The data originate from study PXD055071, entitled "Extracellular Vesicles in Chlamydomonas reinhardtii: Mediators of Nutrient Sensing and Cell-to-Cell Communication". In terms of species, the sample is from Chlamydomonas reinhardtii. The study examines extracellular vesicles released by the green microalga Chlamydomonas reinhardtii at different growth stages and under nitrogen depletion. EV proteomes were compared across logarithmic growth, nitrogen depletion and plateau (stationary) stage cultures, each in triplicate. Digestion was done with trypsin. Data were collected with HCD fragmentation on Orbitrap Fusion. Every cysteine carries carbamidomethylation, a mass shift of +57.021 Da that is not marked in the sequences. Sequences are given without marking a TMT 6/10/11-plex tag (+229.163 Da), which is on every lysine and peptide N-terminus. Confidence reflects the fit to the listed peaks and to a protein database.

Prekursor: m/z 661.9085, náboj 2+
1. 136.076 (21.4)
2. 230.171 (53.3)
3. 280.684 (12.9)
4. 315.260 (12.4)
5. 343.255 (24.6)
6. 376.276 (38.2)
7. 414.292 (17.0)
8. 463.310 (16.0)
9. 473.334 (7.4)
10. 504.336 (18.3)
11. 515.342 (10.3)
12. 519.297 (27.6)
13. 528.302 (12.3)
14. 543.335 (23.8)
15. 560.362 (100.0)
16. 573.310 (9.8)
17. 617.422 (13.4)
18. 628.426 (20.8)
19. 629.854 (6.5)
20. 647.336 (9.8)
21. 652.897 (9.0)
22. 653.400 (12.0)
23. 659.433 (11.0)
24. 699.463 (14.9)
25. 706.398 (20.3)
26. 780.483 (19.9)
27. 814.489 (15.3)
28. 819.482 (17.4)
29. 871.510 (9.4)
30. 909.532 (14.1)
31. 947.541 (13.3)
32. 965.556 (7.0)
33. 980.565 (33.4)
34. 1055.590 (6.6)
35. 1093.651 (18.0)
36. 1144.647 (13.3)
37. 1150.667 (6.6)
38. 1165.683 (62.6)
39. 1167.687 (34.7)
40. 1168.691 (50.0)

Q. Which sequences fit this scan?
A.
1. LAEYLQK	secure

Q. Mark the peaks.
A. 136.08 immonium Y | 230.17 whole tag | 315.26 a1 | 343.26 b1 | 376.28 y1 | 414.29 b2 | 504.34 y2 | 515.34 a3 | 543.34 b3 | 617.42 y3 | 652.90 prec-H2O²⁺ | 653.40 prec-NH3²⁺ | 706.40 b4 | 780.48 y4 | 819.48 b5 | 909.53 y5 | 947.54 b6 | 980.57 y6

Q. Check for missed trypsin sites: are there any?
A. No missed sites.

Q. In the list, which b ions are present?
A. b1, b2, b3, b4, b5 and b6.

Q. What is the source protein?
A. Uncharacterized protein (CHLRE_01g024950v5, A0A2K3E6D4), residues 49 to 55.

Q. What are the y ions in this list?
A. y1, y2, y3, y4, y5 and y6.